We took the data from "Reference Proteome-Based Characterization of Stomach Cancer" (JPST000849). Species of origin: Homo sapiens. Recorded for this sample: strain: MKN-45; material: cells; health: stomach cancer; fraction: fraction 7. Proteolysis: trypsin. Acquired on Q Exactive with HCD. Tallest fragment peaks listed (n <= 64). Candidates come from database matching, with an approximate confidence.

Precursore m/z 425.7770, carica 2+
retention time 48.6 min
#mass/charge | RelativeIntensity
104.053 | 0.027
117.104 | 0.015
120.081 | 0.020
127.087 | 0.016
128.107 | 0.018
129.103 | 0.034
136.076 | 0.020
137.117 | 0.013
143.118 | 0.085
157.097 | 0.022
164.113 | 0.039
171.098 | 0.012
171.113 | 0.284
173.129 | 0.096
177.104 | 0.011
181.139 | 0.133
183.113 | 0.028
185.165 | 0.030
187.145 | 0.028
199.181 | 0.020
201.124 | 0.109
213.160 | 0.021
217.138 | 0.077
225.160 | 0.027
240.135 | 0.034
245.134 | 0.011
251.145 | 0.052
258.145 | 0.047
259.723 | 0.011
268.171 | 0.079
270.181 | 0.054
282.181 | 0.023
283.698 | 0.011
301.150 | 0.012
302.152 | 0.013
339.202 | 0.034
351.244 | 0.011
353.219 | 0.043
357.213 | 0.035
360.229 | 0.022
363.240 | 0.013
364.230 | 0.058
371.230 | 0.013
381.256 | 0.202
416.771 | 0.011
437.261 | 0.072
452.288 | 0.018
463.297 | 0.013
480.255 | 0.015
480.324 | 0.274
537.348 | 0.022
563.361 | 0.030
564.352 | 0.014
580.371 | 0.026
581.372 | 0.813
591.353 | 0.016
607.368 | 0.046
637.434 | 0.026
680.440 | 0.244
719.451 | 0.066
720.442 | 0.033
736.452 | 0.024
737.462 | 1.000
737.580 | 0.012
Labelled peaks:
  181.139 y1 +R(+6.02)
  268.171 y2 +S
  381.256 y3 +L
  480.324 y4 +V
  581.372 y5 +T
  680.440 y6 +V
  737.462 y7 +G
  171.113 b2 +IG
  270.181 b3 +V
  371.230 b4 +T
  164.113 y1-NH3
  251.145 y2-NH3
  364.230 y3-NH3
  463.297 y4-NH3
  563.361 y5-H2O
  282.181 y5-H2O 2+
  719.451 y7-H2O
  720.442 y7-NH3
  360.229 y7-H2O 2+
  353.219 b4-H2O
  452.288 b5-H2O
  143.118 a2
  416.771 precursor-H2O 2+
  129.103 int GV-CO
  157.097 int GV
  173.129 int VT-CO
  183.113 int VT-H2O
  185.165 int VL-CO
  201.124 int VT
  213.160 int VL
  240.135 int GVT-H2O
  258.145 int GVT
  357.213 int GVTV
Top candidate: IGVTVLSR(+6.02) (prob. 80%) or LGVTVLSR(+6.02) (prob. 20%)
I/L variants: identical fragment masses.
Measured neutral mass: 849.539 Da